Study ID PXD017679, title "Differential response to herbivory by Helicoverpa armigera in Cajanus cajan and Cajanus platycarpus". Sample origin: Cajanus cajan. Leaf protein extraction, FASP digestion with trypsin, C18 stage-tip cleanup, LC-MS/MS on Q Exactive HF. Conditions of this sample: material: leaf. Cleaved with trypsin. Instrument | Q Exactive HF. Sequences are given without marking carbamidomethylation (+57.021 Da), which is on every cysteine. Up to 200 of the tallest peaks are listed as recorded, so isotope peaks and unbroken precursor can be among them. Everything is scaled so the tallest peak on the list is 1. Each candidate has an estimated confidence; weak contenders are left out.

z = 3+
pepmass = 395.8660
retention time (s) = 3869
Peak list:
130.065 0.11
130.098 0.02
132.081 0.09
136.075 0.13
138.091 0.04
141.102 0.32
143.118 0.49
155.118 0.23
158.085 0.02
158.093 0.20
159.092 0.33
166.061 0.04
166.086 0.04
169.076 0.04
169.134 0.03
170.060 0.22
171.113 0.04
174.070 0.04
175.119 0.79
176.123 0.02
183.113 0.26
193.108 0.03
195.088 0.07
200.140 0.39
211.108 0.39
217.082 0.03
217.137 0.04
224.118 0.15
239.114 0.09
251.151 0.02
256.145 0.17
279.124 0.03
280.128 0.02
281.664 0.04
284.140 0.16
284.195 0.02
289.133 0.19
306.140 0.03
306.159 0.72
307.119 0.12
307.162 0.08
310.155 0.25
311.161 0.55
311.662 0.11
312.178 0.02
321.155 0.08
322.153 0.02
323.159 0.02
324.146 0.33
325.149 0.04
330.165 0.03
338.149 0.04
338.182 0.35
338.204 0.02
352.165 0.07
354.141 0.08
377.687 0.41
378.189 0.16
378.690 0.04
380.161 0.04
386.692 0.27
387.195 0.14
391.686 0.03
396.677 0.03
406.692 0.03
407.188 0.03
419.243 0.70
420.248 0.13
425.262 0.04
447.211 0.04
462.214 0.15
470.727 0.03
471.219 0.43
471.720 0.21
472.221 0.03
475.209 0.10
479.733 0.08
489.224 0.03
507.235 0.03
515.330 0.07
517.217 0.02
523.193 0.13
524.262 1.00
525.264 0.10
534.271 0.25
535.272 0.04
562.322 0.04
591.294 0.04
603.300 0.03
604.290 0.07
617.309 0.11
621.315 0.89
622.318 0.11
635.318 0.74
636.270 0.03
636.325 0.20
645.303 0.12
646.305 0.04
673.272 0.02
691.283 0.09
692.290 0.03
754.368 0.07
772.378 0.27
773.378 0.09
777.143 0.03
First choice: NLWHTDLMR, probability 99%
Mods: none | Calculated monoisotopic mass: 1184.5761 Da | Error: +0.1 ppm | Observed mass: 1184.576 Da
Fragment matches:
175.12	y1
306.16	y2
419.24	y3
534.27	y4
635.32	y5
772.38	y6
386.69	y6(2+)
479.73	y7(2+)
158.09	y1-NH3
289.13	y2-NH3
617.31	y5-H2O
754.37	y6-H2O
377.69	y6-H2O(2+)
470.73	y7-H2O(2+)
471.22	y7-NH3(2+)
211.11	b2-NH3
200.14	a2
217.08	internal-TD
239.11	internal-HT
324.15	internal-WH
330.17	internal-TDL
354.14	internal-HTD
159.09	immonium W
176.12	y1 isotope
307.16	y2 isotope
325.15	internal-WH isotope
378.19	y6-H2O(2+) isotope
378.69	y6-H2O(2+) 2nd isotope
387.20	y6(2+) isotope
420.25	y3 isotope
471.72	y7-NH3(2+) isotope
472.22	y7-NH3(2+) 2nd isotope
535.27	y4 isotope
636.33	y5 isotope
773.38	y6 isotope